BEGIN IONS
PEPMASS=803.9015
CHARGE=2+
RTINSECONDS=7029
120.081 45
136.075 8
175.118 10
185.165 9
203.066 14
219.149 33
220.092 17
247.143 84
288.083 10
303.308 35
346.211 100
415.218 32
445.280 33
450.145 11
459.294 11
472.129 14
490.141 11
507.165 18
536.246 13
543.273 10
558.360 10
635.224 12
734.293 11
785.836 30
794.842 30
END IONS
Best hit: VFVVLSDIVGAGDDNS
Confidence: 99%
PTMs: none | Theoretical neutral mass: 1605.7886 Da | Matched intensity: 74% | Measured neutral mass: 1605.788 Da | Cleavage: one end was not made by the enzyme | Order taken from the database: V1-F2, S6-I8, G10-A11, N15-S16
What each peak is: 120.081 -> immonium F; 203.066 -> y2-NH3; 219.149 -> a2; 220.092 -> y2; 247.143 -> b2; 288.083 -> internal GDD; 346.211 -> b3; 415.218 -> internal VLSD; 445.280 -> b4; 450.145 -> y4; 459.294 -> internal FVVL; 490.141 -> y5-NH3; 507.165 -> y5; 558.360 -> b5; 635.224 -> y7; 734.293 -> y8

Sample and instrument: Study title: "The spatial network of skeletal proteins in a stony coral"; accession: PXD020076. The sample was obtained from Stylophora pistillata. Experimental condition: material: skeleton (cleaned skeletal powder); treatment: BS3 cross-linking; extract: EDTA-soluble skeletal organic matrix. Proteolytic enzyme: trypsin. Data were collected on Q Exactive HF.